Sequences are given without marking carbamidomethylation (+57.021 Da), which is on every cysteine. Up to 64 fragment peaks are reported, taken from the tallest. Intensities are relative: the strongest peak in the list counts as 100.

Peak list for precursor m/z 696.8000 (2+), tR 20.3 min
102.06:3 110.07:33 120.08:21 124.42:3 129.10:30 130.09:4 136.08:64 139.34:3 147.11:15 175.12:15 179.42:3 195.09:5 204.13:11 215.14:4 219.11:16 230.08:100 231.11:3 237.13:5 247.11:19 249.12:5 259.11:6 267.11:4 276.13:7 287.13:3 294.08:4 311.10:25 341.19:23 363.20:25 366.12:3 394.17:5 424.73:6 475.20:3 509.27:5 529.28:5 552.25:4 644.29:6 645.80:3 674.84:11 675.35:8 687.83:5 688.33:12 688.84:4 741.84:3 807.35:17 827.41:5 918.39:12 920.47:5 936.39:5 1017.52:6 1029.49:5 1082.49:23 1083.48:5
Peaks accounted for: 147.11: y1, 204.13: y2, 341.19: y3, 529.28: y5, 644.29: y6, 807.35: y7, 1082.49: y9, 311.10: b2, 129.10: y1-H2O, 130.09: y1-NH3, 918.39: y8-NH3, 247.11: b2-CH4SO, 394.17: b3-CH4SO, 195.09: int HG, 276.13: int FQ, 110.07: H immonium, 120.08: F immonium, 136.08: Y immonium
Best hit: YM[Oxidation]FQYDSTHGK - 99%
Molecular formula: C62H85N15O20S
Precursor error: +2.8 ppm
Explained intensity: 52%
From protein: Glyceraldehyde-3-phosphate dehydrogenase (GAPDH, P04406)
Location: 45-55
Organism: Homo sapiens
Measured neutral mass: 1391.585 Da

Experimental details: Material from Homo sapiens was analysed. The sample: material: lung tissue; clinical group: adjacent non-tumor lung; method: label-free LC-MS/MS, Q Exactive, basic reversed-phase fractionation; fraction: bRPLC fraction 04. Which fragmentation method? HCD.